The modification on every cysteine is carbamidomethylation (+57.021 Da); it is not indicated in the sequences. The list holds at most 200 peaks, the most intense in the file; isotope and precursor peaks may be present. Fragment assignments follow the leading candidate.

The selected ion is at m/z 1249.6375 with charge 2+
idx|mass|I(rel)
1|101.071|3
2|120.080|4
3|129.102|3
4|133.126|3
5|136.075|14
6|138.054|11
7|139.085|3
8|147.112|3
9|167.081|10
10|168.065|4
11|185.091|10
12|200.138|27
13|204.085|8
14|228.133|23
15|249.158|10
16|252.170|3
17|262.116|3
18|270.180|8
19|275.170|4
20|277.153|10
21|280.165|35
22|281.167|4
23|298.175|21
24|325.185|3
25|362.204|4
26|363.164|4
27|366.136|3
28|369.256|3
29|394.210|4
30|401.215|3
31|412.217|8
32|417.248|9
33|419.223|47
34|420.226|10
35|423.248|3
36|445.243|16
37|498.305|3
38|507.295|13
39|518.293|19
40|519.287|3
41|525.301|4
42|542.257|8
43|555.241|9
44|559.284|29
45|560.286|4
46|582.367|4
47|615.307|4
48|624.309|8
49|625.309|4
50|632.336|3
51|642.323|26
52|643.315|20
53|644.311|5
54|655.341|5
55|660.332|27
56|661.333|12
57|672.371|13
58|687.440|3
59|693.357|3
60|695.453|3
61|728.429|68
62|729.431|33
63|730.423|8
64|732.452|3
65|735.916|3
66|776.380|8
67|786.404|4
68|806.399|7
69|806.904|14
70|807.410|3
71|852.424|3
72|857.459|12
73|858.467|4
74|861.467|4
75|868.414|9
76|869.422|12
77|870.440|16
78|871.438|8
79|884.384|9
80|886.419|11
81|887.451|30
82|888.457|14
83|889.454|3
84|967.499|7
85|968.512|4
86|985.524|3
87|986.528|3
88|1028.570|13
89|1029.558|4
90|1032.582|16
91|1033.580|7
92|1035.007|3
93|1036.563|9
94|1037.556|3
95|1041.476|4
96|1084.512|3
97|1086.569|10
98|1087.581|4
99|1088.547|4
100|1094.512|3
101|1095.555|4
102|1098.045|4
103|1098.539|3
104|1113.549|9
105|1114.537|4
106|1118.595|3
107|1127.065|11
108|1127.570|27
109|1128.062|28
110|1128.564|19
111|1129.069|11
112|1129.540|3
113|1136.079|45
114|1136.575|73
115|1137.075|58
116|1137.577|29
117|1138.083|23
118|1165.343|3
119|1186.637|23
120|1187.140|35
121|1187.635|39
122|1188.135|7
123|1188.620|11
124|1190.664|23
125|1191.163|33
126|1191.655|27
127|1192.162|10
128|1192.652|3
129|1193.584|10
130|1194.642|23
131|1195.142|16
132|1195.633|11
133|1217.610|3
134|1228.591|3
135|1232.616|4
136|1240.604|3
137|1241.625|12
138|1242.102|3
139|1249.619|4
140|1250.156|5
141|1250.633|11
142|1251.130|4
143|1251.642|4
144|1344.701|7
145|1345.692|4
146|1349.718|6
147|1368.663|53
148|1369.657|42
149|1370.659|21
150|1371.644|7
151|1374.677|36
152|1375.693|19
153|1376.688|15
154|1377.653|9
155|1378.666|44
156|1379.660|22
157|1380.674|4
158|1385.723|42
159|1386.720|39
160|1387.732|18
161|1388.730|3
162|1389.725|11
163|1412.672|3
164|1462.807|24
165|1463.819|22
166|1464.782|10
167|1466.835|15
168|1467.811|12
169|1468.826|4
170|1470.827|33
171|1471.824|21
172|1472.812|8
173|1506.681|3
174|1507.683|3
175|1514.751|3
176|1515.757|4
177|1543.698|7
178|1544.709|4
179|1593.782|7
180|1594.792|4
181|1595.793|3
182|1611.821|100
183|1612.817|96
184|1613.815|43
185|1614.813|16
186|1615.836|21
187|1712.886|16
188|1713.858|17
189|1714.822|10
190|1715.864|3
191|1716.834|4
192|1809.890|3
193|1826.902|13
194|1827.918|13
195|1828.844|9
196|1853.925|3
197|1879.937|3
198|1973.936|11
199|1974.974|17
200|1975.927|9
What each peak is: [(147.112, "y1 +K"), (275.170, "y2 +Q"), (362.204, "y3 +S"), (419.223, "y4 +G"), (518.293, "y5 +V"), (728.429, "y7 +PL"), (857.459, "y8 +E"), (985.524, "y9 +Q"), (1086.569, "y10 +T"), (1385.723, "y13 +PTT"), (693.357, "y13(2+)"), (1514.751, "y14 +E"), (1611.821, "y15 +P"), (806.399, "y15(2+)"), (1712.886, "y16 +T"), (1826.902, "y17 +N"), (1136.079, "y21(2+)"), (228.133, "b2 +NI"), (325.185, "b3 +P"), (412.217, "b4 +S"), (525.301, "b5 +I"), (672.371, "b6 +F"), (786.404, "b7 +N"), (887.451, "b8 +T"), (1113.549, "b10 +PE"), (129.102, "y1-H2O"), (401.215, "y4-H2O"), (1593.782, "y15-H2O"), (1809.890, "y17-NH3"), (1127.065, "y21-H2O(2+)"), (1127.570, "y21-NH3(2+)"), (394.210, "b4-H2O"), (507.295, "b5-H2O"), (655.341, "b6-NH3"), (870.440, "b8-NH3"), (967.499, "b9-NH3"), (1095.555, "b10-H2O"), (1193.584, "b11-NH3"), (200.138, "a2"), (270.180, "int LVG"), (280.165, "int IPS-H2O"), (298.175, "int IPS"), (363.164, "int FNT"), (445.243, "int PSIF"), (559.284, "int PSIFN"), (660.332, "int PSIFNT"), (101.071, "imm Q"), (120.080, "imm F"), (281.167, "int IPS-H2O iso1"), (420.226, "y4 iso1"), (560.286, "int PSIFN iso1"), (661.333, "int PSIFNT iso1"), (729.431, "y7 iso1"), (858.467, "y8 iso1"), (871.438, "b8-NH3 iso1"), (888.457, "b8 iso1"), (889.454, "b8 iso2"), (986.528, "y9 iso1"), (1087.581, "y10 iso1"), (1128.062, "y21-NH3(2+) iso1"), (1128.564, "y21-NH3(2+) iso2"), (1129.069, "y21-NH3(2+) iso3"), (1136.575, "y21(2+) iso1"), (1137.075, "y21(2+) iso2"), (1137.577, "y21(2+) iso3"), (1386.720, "y13 iso1"), (1387.732, "y13 iso2"), (1388.730, "y13 iso3"), (1515.757, "y14 iso1"), (1594.792, "y15-H2O iso1"), (1595.793, "y15-H2O iso2"), (1612.817, "y15 iso1"), (1613.815, "y15 iso2"), (1614.813, "y15 iso3"), (1827.918, "y17 iso1")]
Call: NIPSIFNTPEPTTTQEPLVGSQK (very high, 99%)
Modifications: none
Error: -3.8 ppm
Cleavages seen: 18 of 22
Protein: HMG box transcription factor BBX (BBX, Q8WY36)
Residues: 802-824
Neutral mass: 2497.260 Da

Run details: The sample derives from Homo sapiens. Recorded for this sample: extract: whole proteome; method: triplex SILAC (light/medium/heavy), basic reversed-phase fractionation, Q Exactive; silac mix: light lenalidomide 1 uM, medium lenalidomide 10 uM, heavy DMSO; fraction: 12. Protease: trypsin. Ions fragmented via HCD.